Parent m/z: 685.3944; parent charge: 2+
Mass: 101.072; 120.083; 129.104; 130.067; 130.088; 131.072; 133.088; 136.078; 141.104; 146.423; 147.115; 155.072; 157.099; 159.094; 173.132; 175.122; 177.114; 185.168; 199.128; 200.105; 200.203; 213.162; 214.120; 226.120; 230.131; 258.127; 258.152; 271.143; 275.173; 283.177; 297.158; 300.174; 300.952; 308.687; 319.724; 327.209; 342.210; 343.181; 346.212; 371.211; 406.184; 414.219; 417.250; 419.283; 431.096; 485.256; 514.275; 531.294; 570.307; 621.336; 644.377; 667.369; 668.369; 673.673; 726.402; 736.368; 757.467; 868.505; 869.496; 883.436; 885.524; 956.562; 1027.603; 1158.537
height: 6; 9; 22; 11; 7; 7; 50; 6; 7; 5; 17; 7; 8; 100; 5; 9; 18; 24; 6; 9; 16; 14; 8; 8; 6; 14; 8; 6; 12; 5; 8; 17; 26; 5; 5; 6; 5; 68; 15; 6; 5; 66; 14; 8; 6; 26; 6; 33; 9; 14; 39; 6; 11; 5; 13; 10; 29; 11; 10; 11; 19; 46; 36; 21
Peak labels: y1 147.115 | y2 275.173 | y3 346.212 | y4 417.250 | y5 531.294 | y6 644.377 | y7 757.467 | y8 885.524 | y9 956.562 | y10 1027.603 | b1 157.099 | b2 343.181 | b3 414.219 | b4 485.256 | b6 726.402 | y1-NH3 130.088 | y8-NH3 868.505 | a1 129.104 | AQ internal 200.105 | WA-CO internal 230.131 | WA internal 258.127 | AAQ internal 271.143 | immonium Q 101.072 | immonium W 159.094
Candidates, best first:
1. [Carbamyl]-LWAAQLINAAQK | 90%
Chemical formula: C62H100N18O17; Precursor mass error: +16.7 ppm; Intensity explained: 60%; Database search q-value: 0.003; Taxon: Carnobacterium maltaromaticum; Measured neutral mass: 1368.774 Da; Order taken from the database: none

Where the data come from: Recorded for this sample: material: bacterial cells; medium: meat simulation medium; time: exponential growth phase. The sample was digested using trypsin. Spectra were recorded on Q Exactive HF-X using HCD fragmentation.